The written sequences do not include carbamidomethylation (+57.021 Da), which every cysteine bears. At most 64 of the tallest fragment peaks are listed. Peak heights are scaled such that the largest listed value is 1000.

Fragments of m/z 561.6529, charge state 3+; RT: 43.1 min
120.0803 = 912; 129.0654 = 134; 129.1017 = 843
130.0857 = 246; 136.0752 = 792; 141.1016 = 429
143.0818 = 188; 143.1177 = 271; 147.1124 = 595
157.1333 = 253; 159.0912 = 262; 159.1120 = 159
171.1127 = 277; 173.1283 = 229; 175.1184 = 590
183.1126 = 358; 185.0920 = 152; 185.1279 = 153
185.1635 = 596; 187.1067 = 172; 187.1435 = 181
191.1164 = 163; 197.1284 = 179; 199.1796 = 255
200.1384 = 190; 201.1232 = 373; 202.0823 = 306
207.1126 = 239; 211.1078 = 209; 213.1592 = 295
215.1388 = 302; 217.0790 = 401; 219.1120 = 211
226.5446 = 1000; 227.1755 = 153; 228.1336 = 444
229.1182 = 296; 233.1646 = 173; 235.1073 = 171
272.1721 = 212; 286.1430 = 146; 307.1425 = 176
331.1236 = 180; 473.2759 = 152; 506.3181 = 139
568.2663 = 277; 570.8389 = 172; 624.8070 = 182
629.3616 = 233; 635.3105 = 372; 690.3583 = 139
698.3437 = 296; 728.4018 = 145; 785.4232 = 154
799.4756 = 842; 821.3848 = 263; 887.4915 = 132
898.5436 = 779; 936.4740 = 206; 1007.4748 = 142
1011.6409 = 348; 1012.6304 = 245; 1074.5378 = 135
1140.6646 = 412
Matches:
#1 INSEVEIVGIRPTQK [firm, 99%]
Chemical formula: C73H127N21O24
Error: +0.3 ppm
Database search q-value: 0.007
Precursor neutral mass: 1681.937 Da
Cleavage: one end was not made by the enzyme
Residues whose order the peaks leave open: S3-V5, G9-I10, P12-Q14
Annotation:
129.1017: y1-H2O+
130.0857: y1-NH3+
147.1124: y1+
200.1384: a2+
211.1078: b2-NH3+
228.1336: b2+
331.1236: internal NSE
473.2759: y4+
506.3181: y9++
570.8389: y10++
629.3616: y5+
728.4018: y13++
785.4232: y14++
799.4756: y7+
898.5436: y8+
1011.6409: y9+
1140.6646: y10+

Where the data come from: Protease for the digest: trypsin. Setup: Orbitrap Exploris 480, HCD.